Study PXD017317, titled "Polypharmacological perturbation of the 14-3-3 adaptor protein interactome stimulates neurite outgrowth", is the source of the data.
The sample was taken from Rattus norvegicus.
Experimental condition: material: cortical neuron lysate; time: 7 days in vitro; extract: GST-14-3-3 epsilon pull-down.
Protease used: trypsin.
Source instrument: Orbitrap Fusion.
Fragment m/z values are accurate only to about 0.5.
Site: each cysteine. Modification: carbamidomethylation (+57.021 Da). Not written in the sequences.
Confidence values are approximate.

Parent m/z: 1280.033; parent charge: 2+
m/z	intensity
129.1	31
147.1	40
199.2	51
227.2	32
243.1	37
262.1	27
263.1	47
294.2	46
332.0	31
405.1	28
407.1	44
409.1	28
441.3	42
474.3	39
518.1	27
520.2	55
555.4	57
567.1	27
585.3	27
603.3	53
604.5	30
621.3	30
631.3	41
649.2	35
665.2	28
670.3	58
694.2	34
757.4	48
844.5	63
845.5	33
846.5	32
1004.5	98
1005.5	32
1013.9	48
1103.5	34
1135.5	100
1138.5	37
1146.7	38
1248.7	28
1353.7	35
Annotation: 129.1 -> y1-H2O, 147.1 -> y1, 294.2 -> y2, 405.1 -> b4, 441.3 -> y3, 520.2 -> b5, 555.4 -> y4, 621.3 -> a6, 631.3 -> b6-H2O, 649.2 -> b6, 670.3 -> y5, 757.4 -> y6, 844.5 -> y7, 845.5 -> y7 M+1, 1004.5 -> y8, 1005.5 -> y8 M+1, 1103.5 -> y9, 1248.7 -> y10-H2O, 1353.7 -> y11
Top candidate: IGSM[+15.9949]DELEEGESYVCSSDNFFK
Estimated probability: 99%
Competing matches: n/a
Molecular formula: C108H159N25O43S2
Share of listed intensity explained: 51%
Cleavages seen: 13 of 21
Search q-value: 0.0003
Protein: Neuronal migration protein doublecortin (Dcx, Q9ESI7)
Position in protein: 113-134
Organism: Rattus norvegicus
Residues whose order the peaks leave open: I1-M4, L7-E11, S12-Y13